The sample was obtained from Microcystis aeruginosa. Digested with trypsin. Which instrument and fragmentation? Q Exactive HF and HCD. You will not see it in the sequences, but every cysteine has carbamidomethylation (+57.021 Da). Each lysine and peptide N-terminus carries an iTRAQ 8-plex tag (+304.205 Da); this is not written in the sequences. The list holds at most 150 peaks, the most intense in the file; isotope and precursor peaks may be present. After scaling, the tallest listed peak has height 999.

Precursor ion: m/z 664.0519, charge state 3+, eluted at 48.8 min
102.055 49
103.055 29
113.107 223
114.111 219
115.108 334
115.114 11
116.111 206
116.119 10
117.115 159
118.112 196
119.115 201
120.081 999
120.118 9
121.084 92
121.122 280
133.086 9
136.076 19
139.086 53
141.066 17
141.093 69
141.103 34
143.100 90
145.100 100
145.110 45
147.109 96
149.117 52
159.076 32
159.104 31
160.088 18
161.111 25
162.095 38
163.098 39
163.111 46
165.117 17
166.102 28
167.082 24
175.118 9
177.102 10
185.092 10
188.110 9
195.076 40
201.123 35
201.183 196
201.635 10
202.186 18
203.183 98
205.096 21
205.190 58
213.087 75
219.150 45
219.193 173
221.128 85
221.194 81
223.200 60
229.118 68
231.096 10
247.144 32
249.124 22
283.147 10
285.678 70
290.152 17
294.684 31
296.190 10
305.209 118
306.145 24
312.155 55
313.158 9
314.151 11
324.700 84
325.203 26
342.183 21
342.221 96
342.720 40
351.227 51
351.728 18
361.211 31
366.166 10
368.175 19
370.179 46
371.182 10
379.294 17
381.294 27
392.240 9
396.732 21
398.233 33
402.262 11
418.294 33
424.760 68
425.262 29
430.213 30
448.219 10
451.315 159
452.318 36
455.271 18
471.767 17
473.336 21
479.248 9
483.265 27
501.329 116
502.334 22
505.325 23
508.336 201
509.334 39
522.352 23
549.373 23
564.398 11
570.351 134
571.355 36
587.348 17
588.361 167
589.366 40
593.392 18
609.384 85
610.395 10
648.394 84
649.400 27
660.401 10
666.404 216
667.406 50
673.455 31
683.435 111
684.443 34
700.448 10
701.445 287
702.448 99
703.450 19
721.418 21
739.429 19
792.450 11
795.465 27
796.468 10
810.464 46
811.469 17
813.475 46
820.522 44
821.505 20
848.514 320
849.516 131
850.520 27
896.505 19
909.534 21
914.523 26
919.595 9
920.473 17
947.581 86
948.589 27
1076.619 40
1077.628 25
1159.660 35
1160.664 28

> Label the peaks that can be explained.
y1 at 451.315 | y2 at 508.336 | y3 at 609.384 | y4 at 666.404 | y5 at 813.475 | y6 at 914.523 | b1 at 402.262 | b2 at 501.329 | b3 at 588.361 | b4 at 701.445 | b5 at 848.514 | b6 at 947.581 | b7 at 1076.619 | y3-H2O++ at 296.190 | y4-H2O at 648.394 | y4-H2O++ at 324.700 | y5-H2O at 795.465 | y5-H2O++ at 398.233 | y6-H2O at 896.505 | b3-H2O at 570.351 | b4-H2O at 683.435 | b8-H2O at 1159.660 | a2 at 473.336 | a5 at 820.522 | int. GT-H2O at 141.066 | int. GT at 159.076 | int. FG-CO at 177.102 | int. SL at 201.123 | int. FG at 205.096 | int. ET-H2O at 213.087 | int. VE at 229.118 | int. ET at 231.096 | int. FV at 247.144 | int. TFG at 306.145 | immonium E at 102.055 | tag ion at 305.209 | tag reporter at 113.107 | tag reporter at 114.111 | tag reporter at 115.108 | tag reporter at 115.114 | tag reporter at 116.111 | tag reporter at 116.119 | tag reporter at 117.115 | tag reporter at 118.112 | tag reporter at 119.115 | tag reporter at 120.118 | tag reporter at 121.122 | y4-H2O++ isotope at 325.203 | y1 isotope at 452.318 | b2 isotope at 502.334 | b3-H2O isotope at 571.355 | b3 isotope at 589.366 | y4-H2O isotope at 649.400 | y4 isotope at 667.406 | b4-H2O isotope at 684.443 | b4 isotope at 702.448 | b4 2nd isotope at 703.450 | y5-H2O isotope at 796.468 | b5 isotope at 849.516 | b5 2nd isotope at 850.520 | b6 isotope at 948.589 | b7 isotope at 1077.628 | b8-H2O isotope at 1160.664

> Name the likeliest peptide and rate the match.
PVSLFVETFGTGK
Chance of being right: 0.99

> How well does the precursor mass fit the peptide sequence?
theoretical_mz=664.0538; error=-2.9 ppm.

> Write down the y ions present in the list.
y1, y2, y3, y4, y5 and y6.

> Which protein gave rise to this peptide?
S-adenosylmethionine synthase (metK, B0JUH1), residues 329 to 341.